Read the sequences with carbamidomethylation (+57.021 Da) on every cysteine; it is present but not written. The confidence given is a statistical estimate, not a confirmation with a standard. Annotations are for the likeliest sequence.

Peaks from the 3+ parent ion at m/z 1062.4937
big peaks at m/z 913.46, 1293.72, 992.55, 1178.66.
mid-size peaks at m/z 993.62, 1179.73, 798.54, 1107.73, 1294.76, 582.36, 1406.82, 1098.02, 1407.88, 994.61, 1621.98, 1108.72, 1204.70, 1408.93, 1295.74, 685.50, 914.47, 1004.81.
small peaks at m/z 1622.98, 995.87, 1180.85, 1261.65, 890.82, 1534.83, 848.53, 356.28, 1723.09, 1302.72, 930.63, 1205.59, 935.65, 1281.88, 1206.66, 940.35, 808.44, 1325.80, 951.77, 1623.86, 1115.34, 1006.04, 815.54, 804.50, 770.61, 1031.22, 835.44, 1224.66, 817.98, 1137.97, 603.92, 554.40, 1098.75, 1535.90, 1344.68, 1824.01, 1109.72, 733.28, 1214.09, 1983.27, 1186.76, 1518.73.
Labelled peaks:
m/z 356.28: b(3)
m/z 582.36: b(5)
m/z 685.50: y(5)
m/z 798.54: b(7)
m/z 848.53: y(6)
m/z 890.82: b(16)(2+)
m/z 913.46: b(8)
m/z 914.47: b(8) 13C
m/z 935.65: y(7)
m/z 992.55: y(8)
m/z 993.62: y(8) 13C
m/z 995.87: b(18)-18(2+)
m/z 1004.81: b(18)(2+) or b(27)(3+)
m/z 1031.22: b(19)-18(2+)
m/z 1107.73: y(9)
m/z 1108.72: y(9) 13C
m/z 1178.66: y(10)
m/z 1179.73: y(10) 13C
m/z 1186.76: b(10)-18
m/z 1204.70: b(10)
m/z 1205.59: b(10) 13C
m/z 1261.65: b(11)
m/z 1293.72: y(11)
m/z 1294.76: y(11) 13C
m/z 1302.72: y(23)(2+)
m/z 1344.68: b(12)-18
m/z 1406.82: y(12)
m/z 1407.88: y(12) 13C
m/z 1534.83: y(13)
m/z 1535.90: y(13) 13C
m/z 1621.98: y(14)
m/z 1622.98: y(14) 13C
m/z 1824.01: y(16)
Proposed peptides:
1) ARQPESEDKYGTTTSQLDADGSYFLYSR | confident
Error: +0.2 ppm
Explained intensity: 74%
Bond coverage: 17 of 27
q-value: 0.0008
Observed mass: 3184.459 Da
Order not shown by the fragments: A1-Q3, P4-E5, S6-E7, K9-Y10, F24-R28

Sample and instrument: Organism: Ovis aries. Sample details: strain: Ile-de-France; material: granulosa cells from preovulatory follicles; fraction: gel band 2. The proteins underwent trypsin digestion. MS instrument: LTQ Orbitrap Velos. The fragment scans are low resolution (about ±0.5 m/z).